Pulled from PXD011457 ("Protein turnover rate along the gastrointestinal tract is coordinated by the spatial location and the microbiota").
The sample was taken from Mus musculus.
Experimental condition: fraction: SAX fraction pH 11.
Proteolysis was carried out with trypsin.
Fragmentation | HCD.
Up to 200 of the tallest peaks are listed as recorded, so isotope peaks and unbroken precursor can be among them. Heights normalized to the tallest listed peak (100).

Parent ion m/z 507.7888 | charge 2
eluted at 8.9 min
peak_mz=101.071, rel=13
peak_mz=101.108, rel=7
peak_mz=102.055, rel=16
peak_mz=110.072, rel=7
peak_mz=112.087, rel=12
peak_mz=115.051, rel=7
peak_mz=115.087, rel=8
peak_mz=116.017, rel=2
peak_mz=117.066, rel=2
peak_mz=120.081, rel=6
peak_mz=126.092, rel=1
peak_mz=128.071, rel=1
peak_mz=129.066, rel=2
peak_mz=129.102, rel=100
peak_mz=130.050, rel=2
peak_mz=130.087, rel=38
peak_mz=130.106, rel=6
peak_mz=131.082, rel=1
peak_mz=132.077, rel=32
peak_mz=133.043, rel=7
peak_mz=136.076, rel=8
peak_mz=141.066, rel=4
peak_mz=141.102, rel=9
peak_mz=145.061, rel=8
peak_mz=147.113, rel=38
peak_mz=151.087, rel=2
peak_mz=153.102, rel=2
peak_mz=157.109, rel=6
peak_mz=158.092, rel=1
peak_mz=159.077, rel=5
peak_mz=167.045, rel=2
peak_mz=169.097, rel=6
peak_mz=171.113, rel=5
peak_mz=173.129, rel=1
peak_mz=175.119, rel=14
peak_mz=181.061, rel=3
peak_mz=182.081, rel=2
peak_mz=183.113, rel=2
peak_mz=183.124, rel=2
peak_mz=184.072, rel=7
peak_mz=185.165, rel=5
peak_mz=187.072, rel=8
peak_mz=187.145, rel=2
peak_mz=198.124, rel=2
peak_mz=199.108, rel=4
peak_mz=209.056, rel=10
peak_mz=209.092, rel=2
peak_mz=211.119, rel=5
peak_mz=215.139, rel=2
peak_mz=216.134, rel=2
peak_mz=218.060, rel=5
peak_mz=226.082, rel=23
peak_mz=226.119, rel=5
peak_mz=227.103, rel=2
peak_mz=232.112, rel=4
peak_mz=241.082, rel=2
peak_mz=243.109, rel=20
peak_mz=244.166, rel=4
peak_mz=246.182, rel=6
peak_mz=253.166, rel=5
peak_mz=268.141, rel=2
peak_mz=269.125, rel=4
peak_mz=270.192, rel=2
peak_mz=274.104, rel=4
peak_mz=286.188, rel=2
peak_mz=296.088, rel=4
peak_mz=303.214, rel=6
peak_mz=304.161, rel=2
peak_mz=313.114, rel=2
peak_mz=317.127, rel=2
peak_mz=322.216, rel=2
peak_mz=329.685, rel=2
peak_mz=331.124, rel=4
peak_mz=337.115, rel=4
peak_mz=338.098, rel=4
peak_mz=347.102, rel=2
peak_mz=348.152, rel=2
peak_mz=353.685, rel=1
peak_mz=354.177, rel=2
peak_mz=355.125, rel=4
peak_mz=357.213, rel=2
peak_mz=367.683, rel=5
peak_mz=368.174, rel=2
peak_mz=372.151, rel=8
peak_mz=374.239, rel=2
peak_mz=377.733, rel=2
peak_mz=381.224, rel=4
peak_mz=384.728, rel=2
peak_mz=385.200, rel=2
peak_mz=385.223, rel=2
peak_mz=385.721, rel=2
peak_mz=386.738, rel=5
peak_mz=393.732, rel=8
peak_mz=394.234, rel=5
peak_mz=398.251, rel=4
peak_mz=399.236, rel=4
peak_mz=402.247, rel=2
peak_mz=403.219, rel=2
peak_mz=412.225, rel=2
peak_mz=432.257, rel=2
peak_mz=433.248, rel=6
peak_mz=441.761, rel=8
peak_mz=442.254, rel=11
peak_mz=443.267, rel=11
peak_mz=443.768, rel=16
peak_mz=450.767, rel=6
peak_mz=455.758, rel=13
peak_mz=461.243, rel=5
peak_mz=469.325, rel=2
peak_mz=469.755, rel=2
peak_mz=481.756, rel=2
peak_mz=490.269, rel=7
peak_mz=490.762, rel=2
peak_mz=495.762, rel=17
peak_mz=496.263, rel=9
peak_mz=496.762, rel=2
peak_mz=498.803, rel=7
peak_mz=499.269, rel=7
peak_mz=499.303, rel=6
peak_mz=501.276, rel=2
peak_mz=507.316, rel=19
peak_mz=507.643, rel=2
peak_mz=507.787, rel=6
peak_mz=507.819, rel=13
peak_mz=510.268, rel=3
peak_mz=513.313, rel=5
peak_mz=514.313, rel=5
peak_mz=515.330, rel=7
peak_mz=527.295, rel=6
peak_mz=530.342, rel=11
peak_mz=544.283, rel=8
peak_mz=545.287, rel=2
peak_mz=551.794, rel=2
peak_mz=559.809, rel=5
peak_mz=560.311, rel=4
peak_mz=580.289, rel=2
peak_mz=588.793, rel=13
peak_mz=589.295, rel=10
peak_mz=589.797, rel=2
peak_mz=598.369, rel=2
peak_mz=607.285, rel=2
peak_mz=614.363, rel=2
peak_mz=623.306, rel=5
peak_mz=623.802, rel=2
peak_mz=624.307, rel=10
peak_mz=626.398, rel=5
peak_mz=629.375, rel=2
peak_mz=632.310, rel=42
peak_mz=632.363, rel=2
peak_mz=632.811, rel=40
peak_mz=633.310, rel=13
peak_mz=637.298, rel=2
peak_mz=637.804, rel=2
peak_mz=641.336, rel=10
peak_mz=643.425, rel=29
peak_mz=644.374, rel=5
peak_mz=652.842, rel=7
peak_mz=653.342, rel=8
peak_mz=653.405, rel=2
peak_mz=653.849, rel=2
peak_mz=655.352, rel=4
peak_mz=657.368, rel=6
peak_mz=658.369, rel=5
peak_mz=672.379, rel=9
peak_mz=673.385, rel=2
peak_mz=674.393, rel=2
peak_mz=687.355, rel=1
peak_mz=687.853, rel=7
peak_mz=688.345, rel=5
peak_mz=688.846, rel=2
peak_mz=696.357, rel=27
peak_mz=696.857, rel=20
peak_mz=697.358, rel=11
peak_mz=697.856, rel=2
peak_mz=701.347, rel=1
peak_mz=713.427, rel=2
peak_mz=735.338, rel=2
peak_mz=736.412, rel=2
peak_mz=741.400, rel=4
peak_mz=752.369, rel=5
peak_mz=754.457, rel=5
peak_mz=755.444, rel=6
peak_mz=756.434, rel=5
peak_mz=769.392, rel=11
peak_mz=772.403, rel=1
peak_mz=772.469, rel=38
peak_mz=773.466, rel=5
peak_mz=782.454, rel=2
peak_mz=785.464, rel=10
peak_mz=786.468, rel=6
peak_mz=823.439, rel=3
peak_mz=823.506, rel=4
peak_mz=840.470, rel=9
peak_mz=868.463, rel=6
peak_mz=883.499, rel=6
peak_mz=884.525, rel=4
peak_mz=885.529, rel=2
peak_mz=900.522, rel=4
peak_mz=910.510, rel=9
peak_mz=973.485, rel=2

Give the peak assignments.
101.071 = imm Q, 101.108 = imm K, 102.055 = imm E, 112.087 = imm R-NH3, 129.102 = y1-H2O, 130.087 = y1-NH3, 130.106 = y1-H2O+i, 147.113 = y1, 226.082 = b2-NH3, 243.109 = b2, 246.182 = y2, 322.216 = y5^2, 355.125 = b3-NH3, 357.213 = y3-NH3, 372.151 = b3, 374.239 = y3, 377.733 = y6-H2O^2, 381.224 = internal-ELR-H2O, 385.200 = b6^2, 386.738 = y6^2, 398.251 = internal-LRQ, 399.236 = internal-ELR, 441.761 = y7-H2O^2, 442.254 = y7-NH3^2, 450.767 = y7^2, 507.787 = p^2, 513.313 = y4-NH3, 527.295 = internal-QELR, 530.342 = y4, 624.307 = b5-NH3, 626.398 = y5-NH3, 641.336 = b5, 643.425 = y5, 741.400 = a6, 752.369 = b6-NH3, 754.457 = y6-H2O, 755.444 = y6-NH3, 769.392 = b6, 772.469 = y6, 773.466 = y6+i, 840.470 = a7, 868.463 = b7, 883.499 = y7-NH3, 900.522 = y7

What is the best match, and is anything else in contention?
NQELRQVK [99%]

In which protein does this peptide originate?
Importin-5 (Ipo5, Q8BKC5), residues 807 to 814 (other genes whose proteins hold it: 1).